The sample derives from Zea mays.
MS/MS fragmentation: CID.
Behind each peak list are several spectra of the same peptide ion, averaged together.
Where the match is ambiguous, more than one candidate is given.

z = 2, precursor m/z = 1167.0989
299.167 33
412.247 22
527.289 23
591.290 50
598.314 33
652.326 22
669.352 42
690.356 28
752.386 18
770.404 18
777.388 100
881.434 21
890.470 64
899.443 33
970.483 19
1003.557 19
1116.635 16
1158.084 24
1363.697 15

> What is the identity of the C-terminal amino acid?
Residue: lysine (K).

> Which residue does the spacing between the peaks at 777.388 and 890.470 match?
Between the peaks lies a gap of 113.082, matching leucine or isoleucine (L/I), for which the residue mass is 113.084.

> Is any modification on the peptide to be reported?
Yes, the peptide has deamidation on N5 and carbamidomethylation on C12.

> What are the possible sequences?
INAIN[Deamidated]AATEASC[Carbamidomethyl]LILSVDETVK
Conf.: 0.98

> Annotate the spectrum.
ion	m/z
y5	591.290
y6 +V	690.356
y7 +S	777.388
y8 +L	890.470
y9 +I	1003.557
y10 +L	1116.635
y12 +SC[Carbamidomethyl]	1363.697
b3 +INA	299.167
b4 +I	412.247
b6 +N[Deamidated]A	598.314
b7 +A	669.352
b8 +T	770.404
b9 +E	899.443
b10 +A	970.483
b7-NH3	652.326
b8-H2O	752.386
b9-H2O	881.434
parent-H2O^2	1158.084

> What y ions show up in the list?
y5, y6, y7, y8, y9, y10 and y12.